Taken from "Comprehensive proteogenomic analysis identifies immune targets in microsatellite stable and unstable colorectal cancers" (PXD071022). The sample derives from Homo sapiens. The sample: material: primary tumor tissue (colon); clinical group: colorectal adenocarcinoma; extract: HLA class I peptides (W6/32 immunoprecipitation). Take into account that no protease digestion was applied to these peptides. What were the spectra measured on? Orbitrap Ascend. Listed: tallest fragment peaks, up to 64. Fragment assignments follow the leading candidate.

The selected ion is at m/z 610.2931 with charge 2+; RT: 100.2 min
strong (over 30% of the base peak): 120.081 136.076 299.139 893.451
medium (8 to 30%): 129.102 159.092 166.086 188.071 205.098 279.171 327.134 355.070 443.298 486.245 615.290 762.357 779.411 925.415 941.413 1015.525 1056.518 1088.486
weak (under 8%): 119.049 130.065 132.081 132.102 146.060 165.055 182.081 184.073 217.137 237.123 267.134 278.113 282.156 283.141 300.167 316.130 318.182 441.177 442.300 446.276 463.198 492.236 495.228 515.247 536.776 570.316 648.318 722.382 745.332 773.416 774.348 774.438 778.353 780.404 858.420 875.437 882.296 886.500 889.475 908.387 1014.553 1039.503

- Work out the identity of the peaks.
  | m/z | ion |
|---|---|
| 132.102 | y1 |
| 279.171 | y2 |
| 722.382 | y5 |
| 779.411 | y6 |
| 893.451 | y7 |
| 1056.518 | y8 |
| 327.134 | b2 |
| 441.177 | b3 |
| 941.413 | b7 |
| 1088.486 | b8 |
| 875.437 | y7-H2O |
| 299.139 | a2 |
| 278.113 | int. YN |
| 300.167 | int. NGK |
| 316.130 | int. WE |
| 463.198 | int. WEF |
| 486.245 | int. NGKW |
| 120.081 | immonium F |
| 136.076 | immonium Y |
| 159.092 | immonium W |

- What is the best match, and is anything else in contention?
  {"YYNGKWEFL": 0.99}

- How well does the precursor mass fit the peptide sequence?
  The error is +0.6 ppm relative to the theoretical m/z of 610.2928.